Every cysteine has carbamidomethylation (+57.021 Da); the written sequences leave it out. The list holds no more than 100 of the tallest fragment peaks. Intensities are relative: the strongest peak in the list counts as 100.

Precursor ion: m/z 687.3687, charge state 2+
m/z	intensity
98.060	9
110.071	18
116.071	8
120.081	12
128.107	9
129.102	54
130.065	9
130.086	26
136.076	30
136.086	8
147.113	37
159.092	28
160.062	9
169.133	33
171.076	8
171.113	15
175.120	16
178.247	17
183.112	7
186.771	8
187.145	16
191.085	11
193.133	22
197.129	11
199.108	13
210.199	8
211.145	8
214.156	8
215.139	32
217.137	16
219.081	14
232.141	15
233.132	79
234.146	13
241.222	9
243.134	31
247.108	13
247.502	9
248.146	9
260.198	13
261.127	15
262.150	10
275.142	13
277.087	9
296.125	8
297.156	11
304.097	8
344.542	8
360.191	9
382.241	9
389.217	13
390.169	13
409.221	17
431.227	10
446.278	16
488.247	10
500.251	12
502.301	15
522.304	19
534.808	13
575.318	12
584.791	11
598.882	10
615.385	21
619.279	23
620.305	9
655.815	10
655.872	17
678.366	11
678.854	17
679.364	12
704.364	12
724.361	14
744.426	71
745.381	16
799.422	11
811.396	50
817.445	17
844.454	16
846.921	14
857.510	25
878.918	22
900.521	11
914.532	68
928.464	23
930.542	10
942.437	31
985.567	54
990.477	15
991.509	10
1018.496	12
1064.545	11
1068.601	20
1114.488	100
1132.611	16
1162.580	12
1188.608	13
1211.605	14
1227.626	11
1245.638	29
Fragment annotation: y1 147.11, y2 260.20, y3 446.28, y4 575.32, y5 704.36, y6 817.45, y6++ 409.22, y7 930.54, y9 1188.61, y10 1245.64, b7 799.42, b8 928.46, b10 1227.63, y1-H2O 129.10, y1-NH3 130.09, b3-H2O 297.16, precursor-H2O++ 678.37, precursor-NH3++ 678.85, immonium W 159.09
Suggested sequence: KGEEILEEWLK
Probability: 0.99
Modifications: none; Calculated monoisotopic mass: 1372.7238 Da; Precursor error: -0.7 ppm; Share of listed intensity explained: 20%; Precursor neutral mass: 1372.723 Da; Stretches of unproven order: none

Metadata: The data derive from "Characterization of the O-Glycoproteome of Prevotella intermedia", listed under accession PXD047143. The sample was prepared from Prevotella intermedia ATCC 25611 = DSM 20706. Experimental condition: strain: ATCC 25611. Digestion: trypsin. For these measurements the instrument was Orbitrap Fusion Lumos.